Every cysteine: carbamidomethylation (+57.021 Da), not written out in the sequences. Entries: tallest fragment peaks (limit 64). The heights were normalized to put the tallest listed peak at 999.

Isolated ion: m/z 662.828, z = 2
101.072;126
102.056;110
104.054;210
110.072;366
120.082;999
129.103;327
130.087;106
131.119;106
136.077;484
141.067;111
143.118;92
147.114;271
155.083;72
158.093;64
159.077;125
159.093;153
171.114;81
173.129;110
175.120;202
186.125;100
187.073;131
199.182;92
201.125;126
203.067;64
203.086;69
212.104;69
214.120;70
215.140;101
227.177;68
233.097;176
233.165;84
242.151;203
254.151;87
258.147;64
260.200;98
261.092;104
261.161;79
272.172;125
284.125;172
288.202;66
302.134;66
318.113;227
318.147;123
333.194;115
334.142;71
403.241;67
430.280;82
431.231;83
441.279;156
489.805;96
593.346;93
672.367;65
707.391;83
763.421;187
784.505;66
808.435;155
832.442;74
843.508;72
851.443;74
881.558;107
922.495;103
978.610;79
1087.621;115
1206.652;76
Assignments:
102.06  imm. E
104.05  imm. M
129.10  y1-H2O+
130.09  y1-NH3+
136.08  imm. Y
147.11  y1+
159.09  imm. W
233.10  a2+
261.09  b2+
318.11  b3+
318.15  int PGY
333.19  y2+
431.23  int LPGY
763.42  y6+
Ranking: {"MEGMLPGYIWK": 0.99}
Theoretical neutral mass: 1323.6356 Da
Bond coverage: 5 of 10
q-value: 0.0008
Source protein: Mss51p (MSS51, A0A1D8PU44)
Position in protein: 248-258
Organism: Candida albicans

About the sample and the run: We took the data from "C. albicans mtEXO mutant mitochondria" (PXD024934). The sample derives from Candida albicans. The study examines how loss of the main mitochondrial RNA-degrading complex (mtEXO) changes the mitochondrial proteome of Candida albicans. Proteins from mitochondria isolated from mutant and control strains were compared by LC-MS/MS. Sample details: material: isolated mitochondria; extract: FASP trypsin digest. Digested with trypsin. Acquisition details: instrument LTQ Orbitrap Elite, fragmentation HCD.